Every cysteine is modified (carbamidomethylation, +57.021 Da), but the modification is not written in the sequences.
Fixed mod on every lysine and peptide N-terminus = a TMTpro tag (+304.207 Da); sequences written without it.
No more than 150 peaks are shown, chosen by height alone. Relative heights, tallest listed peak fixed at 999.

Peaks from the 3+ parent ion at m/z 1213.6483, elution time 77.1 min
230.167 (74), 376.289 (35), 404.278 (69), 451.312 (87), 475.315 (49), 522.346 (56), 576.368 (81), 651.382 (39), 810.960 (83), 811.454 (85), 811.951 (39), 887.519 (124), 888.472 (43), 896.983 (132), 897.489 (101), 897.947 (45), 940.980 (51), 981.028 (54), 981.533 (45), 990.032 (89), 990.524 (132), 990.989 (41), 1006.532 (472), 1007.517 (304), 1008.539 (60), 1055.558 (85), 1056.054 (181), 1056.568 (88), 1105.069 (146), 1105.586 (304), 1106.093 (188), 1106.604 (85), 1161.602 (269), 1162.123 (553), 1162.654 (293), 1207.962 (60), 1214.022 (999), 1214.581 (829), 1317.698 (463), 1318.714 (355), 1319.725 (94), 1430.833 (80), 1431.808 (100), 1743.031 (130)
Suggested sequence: VATPVDWKDGDSVMVLPTIPEEEAK, probability 99%
Molecular formula: C145[13C]21H267N31[15N]6O50S | Calculated mass: 3637.9735 Da | Mass error: -13.8 ppm | Intensity explained: 33% | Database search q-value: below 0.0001 | Protein match: Peroxiredoxin-6 (PRDX6, P30041) | Residues: 175-199 | Precursor neutral mass: 3637.923 Da | Order not shown by the fragments: P4-D6, W7-D9, G10-D11, S12-V13, P17-I19, P20-E23
Matched peaks: 451.31 -> y1, 522.35 -> y2, 1006.53 -> y6, 1317.70 -> y9, 1430.83 -> y10, 404.28 -> b1, 475.32 -> b2, 576.37 -> b3, 887.52 -> b6, 810.96 -> b9 2+, 896.98 -> b11 2+, 990.03 -> b13 2+, 1055.56 -> b14 2+, 1105.07 -> b15 2+, 888.47 -> b11-NH3 2+, 981.03 -> b13-H2O 2+, 376.29 -> a1, 1207.96 -> parent-NH3 3+, 897.49 -> b11 2+ isotope, 981.53 -> b13-H2O 2+ isotope, 1056.05 -> b14 2+ isotope

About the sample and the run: The study's record names Homo sapiens and Bos taurus. Sample details: strain: Expi293; material: cell line tryptic peptides; treatment: Tris quench. Digest: trypsin. Acquisition details: instrument Orbitrap Ascend, fragmentation HCD.